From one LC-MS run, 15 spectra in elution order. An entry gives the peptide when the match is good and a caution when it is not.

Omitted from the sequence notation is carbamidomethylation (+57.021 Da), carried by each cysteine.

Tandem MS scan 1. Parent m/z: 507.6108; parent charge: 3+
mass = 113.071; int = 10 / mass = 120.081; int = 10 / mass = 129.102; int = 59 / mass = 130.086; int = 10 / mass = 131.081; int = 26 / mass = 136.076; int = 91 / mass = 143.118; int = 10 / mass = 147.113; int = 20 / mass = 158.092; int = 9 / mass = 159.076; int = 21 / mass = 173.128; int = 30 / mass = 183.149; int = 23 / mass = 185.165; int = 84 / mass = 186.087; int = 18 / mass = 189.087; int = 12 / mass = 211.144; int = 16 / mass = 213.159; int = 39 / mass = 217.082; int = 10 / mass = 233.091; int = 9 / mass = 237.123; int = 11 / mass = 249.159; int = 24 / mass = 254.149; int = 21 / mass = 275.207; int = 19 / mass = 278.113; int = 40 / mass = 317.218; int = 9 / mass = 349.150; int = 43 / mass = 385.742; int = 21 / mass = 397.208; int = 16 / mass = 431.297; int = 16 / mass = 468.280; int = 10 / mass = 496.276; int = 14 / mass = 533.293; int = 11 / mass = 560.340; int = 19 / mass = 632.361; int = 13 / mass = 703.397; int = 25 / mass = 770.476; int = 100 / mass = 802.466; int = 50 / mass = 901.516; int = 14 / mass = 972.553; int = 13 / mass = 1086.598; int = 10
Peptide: ASIYNAMPVE(me)GVKK [doubtful]
What each peak is: 129.102 is y1-H2O, 130.086 is y1-NH3, 131.081 is a2, 136.076 is imm(Y), 147.113 is y1, 159.076 is b2, 254.149 is b3-H2O, 275.207 is y2, 349.150 is int(YNA), 385.742 is y7^2+, 397.208 is int(PVE(me)G), 431.297 is y4, 496.276 is int(PVE(me)GV), 770.476 is y7, 901.516 is y8, 972.553 is y9, 1086.598 is y10

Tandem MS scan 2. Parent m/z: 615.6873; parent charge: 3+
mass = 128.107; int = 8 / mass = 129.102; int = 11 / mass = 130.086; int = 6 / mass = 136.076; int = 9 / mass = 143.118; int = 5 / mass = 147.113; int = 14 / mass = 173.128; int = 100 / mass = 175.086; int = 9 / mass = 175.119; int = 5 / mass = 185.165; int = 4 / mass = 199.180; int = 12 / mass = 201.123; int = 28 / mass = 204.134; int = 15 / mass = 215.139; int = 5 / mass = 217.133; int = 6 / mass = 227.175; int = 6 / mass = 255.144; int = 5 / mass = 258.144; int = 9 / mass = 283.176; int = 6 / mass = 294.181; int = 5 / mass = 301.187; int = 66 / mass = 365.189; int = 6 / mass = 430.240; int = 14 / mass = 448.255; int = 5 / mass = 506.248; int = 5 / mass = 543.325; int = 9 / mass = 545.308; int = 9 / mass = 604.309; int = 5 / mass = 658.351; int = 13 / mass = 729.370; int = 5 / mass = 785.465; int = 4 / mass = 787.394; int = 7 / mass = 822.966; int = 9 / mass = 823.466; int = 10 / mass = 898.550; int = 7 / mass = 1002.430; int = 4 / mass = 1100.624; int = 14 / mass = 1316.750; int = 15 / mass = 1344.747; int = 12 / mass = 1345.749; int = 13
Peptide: SIGLFRPITIW(ox)PFPGK [doubtful]
What each peak is: 129.102 is y1-H2O, 130.086 is y1-NH3, 147.113 is y1, 173.128 is a2, 201.123 is b2, 204.134 is y2, 215.139 is int(IT), 258.144 is b3, 283.176 is y3-H2O, 301.187 is y3, 448.255 is y4, 545.308 is y5, 822.966 is y14^2+, 823.466 is y14^2+ 13C

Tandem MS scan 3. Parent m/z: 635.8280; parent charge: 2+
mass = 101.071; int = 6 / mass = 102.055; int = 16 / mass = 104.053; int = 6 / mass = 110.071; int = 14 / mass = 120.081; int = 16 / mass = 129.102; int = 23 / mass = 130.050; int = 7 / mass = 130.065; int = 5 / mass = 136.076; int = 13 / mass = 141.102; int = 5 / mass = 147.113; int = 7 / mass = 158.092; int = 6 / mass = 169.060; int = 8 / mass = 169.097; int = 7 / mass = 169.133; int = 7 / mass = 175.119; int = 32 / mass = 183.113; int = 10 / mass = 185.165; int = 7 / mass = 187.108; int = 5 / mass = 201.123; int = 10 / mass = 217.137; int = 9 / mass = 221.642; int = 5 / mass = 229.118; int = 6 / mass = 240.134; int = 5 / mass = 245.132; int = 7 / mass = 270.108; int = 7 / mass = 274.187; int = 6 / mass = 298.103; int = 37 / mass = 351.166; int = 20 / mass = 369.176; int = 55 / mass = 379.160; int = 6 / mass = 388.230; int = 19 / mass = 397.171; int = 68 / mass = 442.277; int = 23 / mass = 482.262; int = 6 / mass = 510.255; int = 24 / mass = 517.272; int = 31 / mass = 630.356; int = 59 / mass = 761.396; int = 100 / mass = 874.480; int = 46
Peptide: EGE(-h2o)VLMLENVR [tentative]; or E(-h2o)GEVLMLENVR [doubtful]
Same sequence; the site is what is uncertain.
What each peak is (first sequence): 102.055 is a1, 104.053 is imm(M), 158.092 is y1-NH3, 169.060 is b2-H2O, 175.119 is y1, 217.137 is int(LM-CO), 245.132 is int(LM), 270.108 is a3, 274.187 is y2, 298.103 is b3, 369.176 is a4, 379.160 is b4-H2O, 388.230 is y3, 397.171 is b4, 482.262 is a5, 510.255 is b5, 517.272 is y4, 630.356 is y5, 761.396 is y6, 874.480 is y7

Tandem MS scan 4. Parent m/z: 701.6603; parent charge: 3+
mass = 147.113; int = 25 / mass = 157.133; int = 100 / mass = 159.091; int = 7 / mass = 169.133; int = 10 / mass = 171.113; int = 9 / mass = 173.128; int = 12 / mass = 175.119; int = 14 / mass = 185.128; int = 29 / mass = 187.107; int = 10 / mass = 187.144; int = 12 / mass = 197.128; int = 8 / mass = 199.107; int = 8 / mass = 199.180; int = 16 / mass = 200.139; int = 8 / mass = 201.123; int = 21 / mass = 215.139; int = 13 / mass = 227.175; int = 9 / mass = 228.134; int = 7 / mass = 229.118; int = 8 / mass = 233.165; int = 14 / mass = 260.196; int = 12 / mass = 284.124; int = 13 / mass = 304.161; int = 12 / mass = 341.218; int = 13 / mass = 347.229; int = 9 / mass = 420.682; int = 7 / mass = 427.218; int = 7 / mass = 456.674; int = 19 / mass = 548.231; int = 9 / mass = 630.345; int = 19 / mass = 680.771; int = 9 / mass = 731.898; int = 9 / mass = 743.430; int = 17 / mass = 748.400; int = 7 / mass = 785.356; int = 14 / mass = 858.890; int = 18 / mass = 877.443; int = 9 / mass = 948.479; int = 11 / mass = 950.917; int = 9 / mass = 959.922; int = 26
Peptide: AISDFGPADIGYDIGPESIK plus a calcium ion in place of two protons (+37.947 Da), site not determined [tentative]
What each peak is: 147.113 is y1, 157.133 is a2, 171.113 is int(IG), 173.128 is int(IS-CO), 185.128 is b2, 201.123 is int(IS), 229.118 is int(DI), 260.196 is y2, 284.124 is int(GPE), 347.229 is y3, 427.218 is int(PESI), 630.345 is y6, 743.430 is y7, 785.356 is y15^2+, 858.890 is y16^2+, 950.917 is y18-H2O^2+, 959.922 is y18^2+

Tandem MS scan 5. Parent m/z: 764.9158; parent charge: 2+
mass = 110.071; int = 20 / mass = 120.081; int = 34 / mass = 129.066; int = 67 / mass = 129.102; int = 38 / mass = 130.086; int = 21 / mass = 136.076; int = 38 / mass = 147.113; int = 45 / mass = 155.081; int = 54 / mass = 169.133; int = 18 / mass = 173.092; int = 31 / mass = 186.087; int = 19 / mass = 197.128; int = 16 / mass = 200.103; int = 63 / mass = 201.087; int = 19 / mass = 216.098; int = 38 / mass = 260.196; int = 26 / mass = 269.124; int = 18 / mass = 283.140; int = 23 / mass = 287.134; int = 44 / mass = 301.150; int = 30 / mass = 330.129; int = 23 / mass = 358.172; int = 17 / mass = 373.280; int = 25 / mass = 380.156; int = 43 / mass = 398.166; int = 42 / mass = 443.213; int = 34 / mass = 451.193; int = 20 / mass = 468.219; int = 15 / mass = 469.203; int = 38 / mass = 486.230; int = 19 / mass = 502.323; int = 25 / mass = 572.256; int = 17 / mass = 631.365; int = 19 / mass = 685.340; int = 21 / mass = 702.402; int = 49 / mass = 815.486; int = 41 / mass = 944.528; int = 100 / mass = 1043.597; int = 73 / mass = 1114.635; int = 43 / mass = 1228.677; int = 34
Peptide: GAATNAVQ(deam)IAEELIK [confident]
What each peak is: 129.066 is b2, 129.102 is y1-H2O, 130.086 is y1-NH3, 147.113 is y1, 155.081 is int(AT-H2O), 173.092 is int(AT), 186.087 is int(NA), 200.103 is b3, 201.087 is int(AE), 216.098 is int(TN), 260.196 is y2, 269.124 is int(ATN-H2O), 283.140 is b4-H2O, 287.134 is int(ATN), 301.150 is b4, 330.129 is int(AEE), 358.172 is int(AATN), 373.280 is y3, 398.166 is b5-NH3, 443.213 is int(Q(deam)IAE), 468.219 is b6-H2O, 469.203 is b6-NH3, 486.230 is b6, 502.323 is y4, 631.365 is y5, 702.402 is y6, 815.486 is y7, 944.528 is y8, 1043.597 is y9, 1114.635 is y10, 1228.677 is y11

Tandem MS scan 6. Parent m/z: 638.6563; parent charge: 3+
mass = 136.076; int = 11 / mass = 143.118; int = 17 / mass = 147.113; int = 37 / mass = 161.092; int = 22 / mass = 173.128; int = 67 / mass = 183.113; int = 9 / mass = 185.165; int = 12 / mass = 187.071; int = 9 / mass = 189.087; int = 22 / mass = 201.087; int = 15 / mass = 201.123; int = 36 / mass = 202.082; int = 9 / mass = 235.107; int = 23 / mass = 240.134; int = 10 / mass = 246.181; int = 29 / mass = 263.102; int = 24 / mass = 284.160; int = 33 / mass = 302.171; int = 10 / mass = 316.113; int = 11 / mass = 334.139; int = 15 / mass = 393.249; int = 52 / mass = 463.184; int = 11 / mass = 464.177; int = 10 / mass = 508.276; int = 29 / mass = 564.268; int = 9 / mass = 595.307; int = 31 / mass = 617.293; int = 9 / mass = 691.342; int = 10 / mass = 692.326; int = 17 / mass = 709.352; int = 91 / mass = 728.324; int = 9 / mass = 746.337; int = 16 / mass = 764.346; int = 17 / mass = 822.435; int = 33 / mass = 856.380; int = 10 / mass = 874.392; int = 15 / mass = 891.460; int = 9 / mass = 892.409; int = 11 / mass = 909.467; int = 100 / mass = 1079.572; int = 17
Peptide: TSIFDAEAGISLNSN(deam)FVK [confident]
What each peak is: 147.113 is y1, 161.092 is a2, 173.128 is int(SI-CO), 183.113 is int(SI-H2O), 187.071 is int(DA), 189.087 is b2, 201.087 is int(AE), 201.123 is int(SI), 202.082 is int(NS), 235.107 is int(FD-CO), 246.181 is y2, 263.102 is int(FD), 284.160 is b3-H2O, 302.171 is b3, 316.113 is int(DAE), 334.139 is int(FDA), 393.249 is y3, 463.184 is int(FDAE), 464.177 is int(NSN(deam)F), 508.276 is y4, 564.268 is b5, 595.307 is y5, 617.293 is b6-H2O, 691.342 is y6-H2O, 692.326 is y6-NH3, 709.352 is y6, 746.337 is b7-H2O, 764.346 is b7, 822.435 is y7, 874.392 is b9-H2O, 891.460 is y8-H2O, 892.409 is b9, 909.467 is y8, 1079.572 is y10

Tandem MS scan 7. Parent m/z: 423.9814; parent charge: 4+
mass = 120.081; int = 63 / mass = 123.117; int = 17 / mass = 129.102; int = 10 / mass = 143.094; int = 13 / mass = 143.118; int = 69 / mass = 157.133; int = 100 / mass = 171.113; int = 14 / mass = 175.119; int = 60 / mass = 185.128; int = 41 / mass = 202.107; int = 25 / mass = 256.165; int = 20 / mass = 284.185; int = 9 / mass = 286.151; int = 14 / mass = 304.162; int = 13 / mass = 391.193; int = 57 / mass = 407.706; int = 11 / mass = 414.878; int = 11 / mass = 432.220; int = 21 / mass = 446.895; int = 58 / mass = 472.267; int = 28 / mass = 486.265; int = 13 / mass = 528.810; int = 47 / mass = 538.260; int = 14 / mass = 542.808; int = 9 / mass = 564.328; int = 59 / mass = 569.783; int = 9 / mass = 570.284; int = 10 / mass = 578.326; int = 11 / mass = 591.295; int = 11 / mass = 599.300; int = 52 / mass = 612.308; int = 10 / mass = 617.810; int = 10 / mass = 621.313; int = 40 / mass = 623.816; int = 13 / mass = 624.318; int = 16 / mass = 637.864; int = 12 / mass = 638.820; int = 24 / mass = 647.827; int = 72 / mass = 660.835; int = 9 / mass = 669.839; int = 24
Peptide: no reliable match

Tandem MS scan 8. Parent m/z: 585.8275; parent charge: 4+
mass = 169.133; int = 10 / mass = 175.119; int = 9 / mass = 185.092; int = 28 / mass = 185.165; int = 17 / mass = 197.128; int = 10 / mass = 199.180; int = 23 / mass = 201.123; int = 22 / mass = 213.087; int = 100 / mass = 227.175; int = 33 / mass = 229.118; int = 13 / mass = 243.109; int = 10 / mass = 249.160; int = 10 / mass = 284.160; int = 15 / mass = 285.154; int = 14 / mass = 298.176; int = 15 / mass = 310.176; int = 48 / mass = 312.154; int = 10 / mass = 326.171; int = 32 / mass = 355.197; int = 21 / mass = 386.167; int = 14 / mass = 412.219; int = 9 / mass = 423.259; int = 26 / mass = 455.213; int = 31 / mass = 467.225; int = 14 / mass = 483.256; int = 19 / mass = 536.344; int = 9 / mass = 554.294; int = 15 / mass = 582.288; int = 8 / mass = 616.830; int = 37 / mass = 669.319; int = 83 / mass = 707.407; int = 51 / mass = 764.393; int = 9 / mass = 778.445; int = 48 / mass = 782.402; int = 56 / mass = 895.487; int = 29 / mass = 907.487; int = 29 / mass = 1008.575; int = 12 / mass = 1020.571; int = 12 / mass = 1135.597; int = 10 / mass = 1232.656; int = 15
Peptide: SPVAGAADILLVPDIEAGNILYK as its M+1 isotope [confident]
What each peak is: 169.133 is int(PV-CO), 185.092 is b2, 197.128 is int(PV), 199.180 is int(IL-CO), 201.123 is int(DI-CO), 213.087 is int(PD), 227.175 is int(IL), 229.118 is int(DI), 243.109 is int(AGN), 284.160 is b3, 285.154 is int(GNI), 310.176 is y2, 312.154 is int(VPD), 326.171 is int(PDI), 355.197 is b4, 412.219 is b5, 423.259 is y3, 455.213 is int(PDIE), 483.256 is b6, 536.344 is y4, 554.294 is b7, 616.830 is y11^2+, 669.319 is b8, 707.407 is y6, 764.393 is b9-H2O, 778.445 is y7, 782.402 is b9, 895.487 is b10, 907.487 is y8, 1008.575 is b11, 1020.571 is y9, 1135.597 is y10, 1232.656 is y11

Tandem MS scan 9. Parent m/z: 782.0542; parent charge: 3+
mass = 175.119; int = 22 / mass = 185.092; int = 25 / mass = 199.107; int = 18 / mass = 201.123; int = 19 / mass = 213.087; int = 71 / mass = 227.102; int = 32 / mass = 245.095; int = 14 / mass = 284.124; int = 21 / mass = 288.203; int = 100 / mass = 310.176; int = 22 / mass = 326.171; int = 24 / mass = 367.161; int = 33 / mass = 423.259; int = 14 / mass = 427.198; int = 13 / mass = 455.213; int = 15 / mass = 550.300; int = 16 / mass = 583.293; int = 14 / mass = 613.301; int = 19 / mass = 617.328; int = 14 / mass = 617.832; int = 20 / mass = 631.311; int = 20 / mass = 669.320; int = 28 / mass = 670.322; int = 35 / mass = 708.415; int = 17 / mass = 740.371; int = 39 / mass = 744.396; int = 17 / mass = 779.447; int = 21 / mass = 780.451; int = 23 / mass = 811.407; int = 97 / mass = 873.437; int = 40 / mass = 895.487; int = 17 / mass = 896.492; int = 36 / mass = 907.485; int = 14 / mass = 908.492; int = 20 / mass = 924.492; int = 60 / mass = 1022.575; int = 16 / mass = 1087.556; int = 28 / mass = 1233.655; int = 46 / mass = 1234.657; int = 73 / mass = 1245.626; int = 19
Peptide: M(ox)PTVSVIEPEGTYLAW(kyn)FDIR [fairly confident]
What each peak is: 175.119 is y1, 199.107 is int(PT), 201.123 is int(TV), 227.102 is int(EP), 245.095 is b2, 284.124 is int(PEG), 288.203 is y2, 427.198 is b4-H2O, 550.300 is y4, 613.301 is b6-H2O, 631.311 is b6, 740.371 is y5, 744.396 is b7, 811.407 is y6, 873.437 is b8, 924.492 is y7, 1087.556 is y8, 1245.626 is y10

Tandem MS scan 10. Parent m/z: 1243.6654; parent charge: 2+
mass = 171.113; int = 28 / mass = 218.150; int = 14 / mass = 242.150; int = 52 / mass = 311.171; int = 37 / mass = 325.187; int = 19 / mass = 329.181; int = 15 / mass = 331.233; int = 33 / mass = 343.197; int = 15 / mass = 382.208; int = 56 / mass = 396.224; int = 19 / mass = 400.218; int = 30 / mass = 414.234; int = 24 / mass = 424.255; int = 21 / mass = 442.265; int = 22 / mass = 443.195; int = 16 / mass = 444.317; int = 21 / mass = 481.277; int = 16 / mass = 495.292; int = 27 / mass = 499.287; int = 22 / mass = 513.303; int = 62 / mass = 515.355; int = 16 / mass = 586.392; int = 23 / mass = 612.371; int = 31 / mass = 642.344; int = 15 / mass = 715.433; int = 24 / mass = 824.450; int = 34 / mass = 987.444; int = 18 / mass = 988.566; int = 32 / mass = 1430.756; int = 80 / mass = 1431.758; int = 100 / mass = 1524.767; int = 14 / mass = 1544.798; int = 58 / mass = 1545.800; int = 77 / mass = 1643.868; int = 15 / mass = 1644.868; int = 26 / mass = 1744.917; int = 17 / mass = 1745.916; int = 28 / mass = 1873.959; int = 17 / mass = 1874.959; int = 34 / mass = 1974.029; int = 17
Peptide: VAALSAVETVNPDMVSSVEAAILAK as its M+1 isotope [confident]
What each peak is: 171.113 is b2, 218.150 is y2, 242.150 is b3, 311.171 is int(VNP), 331.233 is y3, 343.197 is int(AALS), 424.255 is b5-H2O, 442.265 is b5, 443.195 is int(PDMV), 444.317 is y4, 495.292 is b6-H2O, 513.303 is b6, 515.355 is y5, 586.392 is y6, 612.371 is b7, 715.433 is y7, 824.450 is b9-H2O, 988.566 is y10, 1430.756 is y14, 1431.758 is y14 13C, 1544.798 is y15, 1545.800 is y15 13C, 1643.868 is y16, 1644.868 is y16 13C, 1744.917 is y17, 1745.916 is y17 13C, 1873.959 is y18, 1874.959 is y18 13C

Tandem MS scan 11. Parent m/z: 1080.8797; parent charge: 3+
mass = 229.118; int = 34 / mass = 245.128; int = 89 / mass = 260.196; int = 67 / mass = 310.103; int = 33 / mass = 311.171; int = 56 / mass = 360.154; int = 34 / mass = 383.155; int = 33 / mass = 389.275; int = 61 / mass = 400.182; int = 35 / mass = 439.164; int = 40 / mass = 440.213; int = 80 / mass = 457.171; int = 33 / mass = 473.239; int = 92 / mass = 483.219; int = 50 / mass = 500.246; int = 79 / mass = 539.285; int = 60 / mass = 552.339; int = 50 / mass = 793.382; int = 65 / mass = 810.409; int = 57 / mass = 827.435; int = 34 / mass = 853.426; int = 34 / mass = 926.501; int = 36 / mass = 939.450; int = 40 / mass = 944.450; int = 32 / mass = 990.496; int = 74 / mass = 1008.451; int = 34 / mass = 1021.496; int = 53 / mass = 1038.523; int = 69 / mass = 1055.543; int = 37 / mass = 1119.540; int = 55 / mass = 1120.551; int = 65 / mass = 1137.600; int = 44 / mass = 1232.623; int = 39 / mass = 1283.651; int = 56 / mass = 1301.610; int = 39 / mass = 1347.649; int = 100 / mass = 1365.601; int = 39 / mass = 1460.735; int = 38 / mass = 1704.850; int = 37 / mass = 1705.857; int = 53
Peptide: unidentified

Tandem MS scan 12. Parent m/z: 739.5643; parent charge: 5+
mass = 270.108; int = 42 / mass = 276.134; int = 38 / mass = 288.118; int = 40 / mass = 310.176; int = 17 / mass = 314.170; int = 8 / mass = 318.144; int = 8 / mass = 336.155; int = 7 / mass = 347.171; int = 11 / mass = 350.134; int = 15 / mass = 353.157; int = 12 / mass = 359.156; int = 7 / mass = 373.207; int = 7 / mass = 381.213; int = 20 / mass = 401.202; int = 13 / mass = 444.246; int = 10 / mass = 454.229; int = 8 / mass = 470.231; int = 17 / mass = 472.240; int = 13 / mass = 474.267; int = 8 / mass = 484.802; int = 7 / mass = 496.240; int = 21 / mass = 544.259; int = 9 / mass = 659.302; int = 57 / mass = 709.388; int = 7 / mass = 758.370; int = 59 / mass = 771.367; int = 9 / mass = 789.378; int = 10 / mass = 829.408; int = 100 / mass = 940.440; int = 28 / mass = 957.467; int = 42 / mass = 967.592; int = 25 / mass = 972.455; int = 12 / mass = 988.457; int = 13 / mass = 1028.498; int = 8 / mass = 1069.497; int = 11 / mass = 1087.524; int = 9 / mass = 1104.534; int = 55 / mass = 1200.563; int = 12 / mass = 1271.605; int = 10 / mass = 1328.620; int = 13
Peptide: GTEIASTFLNQGADIIYHASGASGAGVFQAVYDAYK as its M+1 isotope [fairly confident]
What each peak is: 270.108 is b3-H2O, 276.134 is int(FQ), 288.118 is b3, 310.176 is y2, 314.170 is int(EIA), 318.144 is int(STF-H2O), 336.155 is int(STF), 347.171 is int(FQA), 350.134 is int(YDA), 353.157 is int(HASG), 373.207 is a4, 381.213 is y3, 401.202 is b4, 444.246 is a5, 454.229 is b5-H2O, 470.231 is y8-H2O^2+, 472.240 is b5, 496.240 is y4, 544.259 is y9-NH3^2+, 659.302 is y5, 758.370 is y6, 789.378 is b8-H2O, 829.408 is y7, 940.440 is y8-NH3, 957.467 is y8, 1104.534 is y9

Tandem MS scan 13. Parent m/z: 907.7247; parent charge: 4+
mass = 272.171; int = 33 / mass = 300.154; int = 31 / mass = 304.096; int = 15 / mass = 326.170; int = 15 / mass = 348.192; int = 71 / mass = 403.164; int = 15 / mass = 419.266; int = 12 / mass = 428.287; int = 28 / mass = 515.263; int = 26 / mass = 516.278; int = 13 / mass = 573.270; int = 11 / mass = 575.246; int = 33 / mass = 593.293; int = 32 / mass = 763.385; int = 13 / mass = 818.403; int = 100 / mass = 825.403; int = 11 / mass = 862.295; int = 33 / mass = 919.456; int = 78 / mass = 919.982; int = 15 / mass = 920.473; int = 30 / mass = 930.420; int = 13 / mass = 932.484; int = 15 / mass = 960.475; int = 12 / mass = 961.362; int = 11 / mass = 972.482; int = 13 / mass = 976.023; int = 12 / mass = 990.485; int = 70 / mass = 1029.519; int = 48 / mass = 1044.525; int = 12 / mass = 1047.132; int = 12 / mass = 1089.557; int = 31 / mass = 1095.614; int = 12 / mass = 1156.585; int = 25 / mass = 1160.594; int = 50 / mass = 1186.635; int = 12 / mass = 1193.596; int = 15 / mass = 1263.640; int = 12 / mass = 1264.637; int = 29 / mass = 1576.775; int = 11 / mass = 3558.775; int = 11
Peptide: LAYVGDGN(deam)NVAHSLLLAAGLVGMDIAVATPQGYEPK as its M+2 isotope [tentative]; or LAYVGDGNN(deam)VAHSLLLAAGLVGMDIAVATPQGYEPK as its M+2 isotope [tentative]
What each peak is (first sequence): 300.154 is int(DIA), 304.096 is int(GMD), 348.192 is b3, 403.164 is int(VGMD), 575.246 is int(PQGYE), 593.293 is y5, 763.385 is b15^2+, 818.403 is y7, 919.456 is y8, 972.482 is y9-H2O, 976.023 is b20^2+, 990.485 is y9, 1089.557 is y10, 1160.594 is y11, 1576.775 is y15

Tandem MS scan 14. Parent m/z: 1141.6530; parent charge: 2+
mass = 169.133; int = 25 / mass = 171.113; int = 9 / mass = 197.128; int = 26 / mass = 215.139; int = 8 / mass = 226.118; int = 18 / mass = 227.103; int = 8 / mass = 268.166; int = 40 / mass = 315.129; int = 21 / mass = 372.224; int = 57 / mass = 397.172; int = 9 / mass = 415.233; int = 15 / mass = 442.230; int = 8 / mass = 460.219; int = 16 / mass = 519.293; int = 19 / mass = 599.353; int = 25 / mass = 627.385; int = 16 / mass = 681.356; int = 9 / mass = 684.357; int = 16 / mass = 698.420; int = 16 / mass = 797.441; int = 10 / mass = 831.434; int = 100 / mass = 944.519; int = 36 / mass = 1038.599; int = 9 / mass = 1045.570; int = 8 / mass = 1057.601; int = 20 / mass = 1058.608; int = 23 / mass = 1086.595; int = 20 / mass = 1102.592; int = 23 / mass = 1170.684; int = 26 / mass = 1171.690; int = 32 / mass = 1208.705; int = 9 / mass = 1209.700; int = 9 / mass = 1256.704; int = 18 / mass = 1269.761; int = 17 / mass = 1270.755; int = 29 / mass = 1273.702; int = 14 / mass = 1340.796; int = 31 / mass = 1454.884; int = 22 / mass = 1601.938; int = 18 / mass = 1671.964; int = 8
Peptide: VAGGEPVAFLAVLLLPTNFPQK as its M+1 isotope [confident]
What each peak is: 171.113 is b2, 268.166 is int(PVA), 315.129 is int(AGGE), 372.224 is y3, 415.233 is int(PVAF), 460.219 is int(PTNF), 519.293 is y4, 599.353 is int(PVAFLA), 681.356 is b8, 831.434 is y7, 944.519 is y8, 1057.601 is y9, 1058.608 is y9 13C, 1170.684 is y10, 1171.690 is y10 13C, 1269.761 is y11, 1270.755 is y11 13C, 1340.796 is y12

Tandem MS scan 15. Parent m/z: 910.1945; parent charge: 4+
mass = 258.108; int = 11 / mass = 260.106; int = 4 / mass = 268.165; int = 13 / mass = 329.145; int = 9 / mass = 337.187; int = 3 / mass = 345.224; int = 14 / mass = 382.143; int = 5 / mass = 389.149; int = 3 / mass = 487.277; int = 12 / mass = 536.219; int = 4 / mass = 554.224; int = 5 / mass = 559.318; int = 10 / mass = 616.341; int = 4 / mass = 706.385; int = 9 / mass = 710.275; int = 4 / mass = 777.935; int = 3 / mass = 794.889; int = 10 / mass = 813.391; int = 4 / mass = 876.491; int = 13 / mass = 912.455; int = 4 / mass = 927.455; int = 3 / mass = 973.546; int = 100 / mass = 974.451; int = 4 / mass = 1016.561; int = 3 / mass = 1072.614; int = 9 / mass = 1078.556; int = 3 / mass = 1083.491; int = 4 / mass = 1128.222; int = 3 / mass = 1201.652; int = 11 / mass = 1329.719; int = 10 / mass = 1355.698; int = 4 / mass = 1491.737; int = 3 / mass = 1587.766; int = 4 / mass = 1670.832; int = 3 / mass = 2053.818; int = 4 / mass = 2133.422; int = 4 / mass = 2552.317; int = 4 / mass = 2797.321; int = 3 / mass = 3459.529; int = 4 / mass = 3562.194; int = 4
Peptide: YAM(ox)TASSSPGISLMQEALSYMAGAEVPGLFVDAVR as its M+2 isotope [fairly confident]
What each peak is: 258.108 is int(QE), 260.106 is int(MQ), 268.165 is int(PGI), 329.145 is int(QEA), 345.224 is y3, 382.143 is b3, 389.149 is int(MQE), 487.277 is y9^2+, 536.219 is b5-H2O, 554.224 is b5, 559.318 is y5, 706.385 is y6, 710.275 is b7-H2O, 876.491 is y8, 973.546 is y9, 1072.614 is y10, 1201.652 is y11, 1329.719 is y13

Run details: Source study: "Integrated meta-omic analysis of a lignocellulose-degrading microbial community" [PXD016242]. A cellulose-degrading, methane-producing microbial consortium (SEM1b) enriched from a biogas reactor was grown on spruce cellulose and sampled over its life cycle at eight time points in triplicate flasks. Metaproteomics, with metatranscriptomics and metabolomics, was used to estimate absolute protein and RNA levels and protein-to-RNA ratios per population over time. Sample conditions: organism: SEM1b microbial consortium (Ruminiclostridium thermocellum, Coprothermobacter proteolyticus, Methanothermobacter thermautotrophicus and others); material: cells from culture; medium: spruce cellulose medium; time: 13 h. The protein sample was treated with trypsin for digestion. For these measurements the instrument was Q Exactive and fragmentation was done by HCD.